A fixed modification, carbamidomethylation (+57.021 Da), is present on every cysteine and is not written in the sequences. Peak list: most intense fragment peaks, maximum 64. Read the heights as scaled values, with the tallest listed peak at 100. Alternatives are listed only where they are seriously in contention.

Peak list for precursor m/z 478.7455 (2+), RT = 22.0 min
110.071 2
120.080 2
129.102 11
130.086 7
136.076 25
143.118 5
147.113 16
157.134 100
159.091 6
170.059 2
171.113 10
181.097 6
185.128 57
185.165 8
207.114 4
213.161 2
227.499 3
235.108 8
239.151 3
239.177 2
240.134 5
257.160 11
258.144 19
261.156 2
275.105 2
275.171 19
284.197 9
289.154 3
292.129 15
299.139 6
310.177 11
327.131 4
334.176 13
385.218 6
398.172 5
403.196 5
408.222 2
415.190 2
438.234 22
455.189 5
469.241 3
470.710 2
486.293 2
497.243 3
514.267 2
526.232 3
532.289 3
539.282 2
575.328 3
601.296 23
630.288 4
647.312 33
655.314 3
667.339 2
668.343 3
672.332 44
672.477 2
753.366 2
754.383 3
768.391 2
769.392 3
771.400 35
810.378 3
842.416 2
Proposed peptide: QLYNAGYK
Chance of being right: 0.45
Alternative assignments: LGNFSYQK (confidence 0.05); something unlisted (confidence 0.50)
Different peptides fit this precursor.
Peak annotations (best match): {"y(1)": 147.113, "y(2)": 310.177, "y(4)": 438.234, "b(6)": 647.312, "b(7)": 810.378, "y(1)-H2O": 129.102, "y(1)-NH3": 130.086, "b(6)-NH3": 630.288, "Imm-Y": 136.076}

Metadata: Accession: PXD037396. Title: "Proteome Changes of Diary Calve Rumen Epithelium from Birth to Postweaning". Source organism: Bos taurus. The sample: strain: Holstein; material: rumen epithelium. Proteolytic enzyme: trypsin. Acquired on Q Exactive HF with HCD.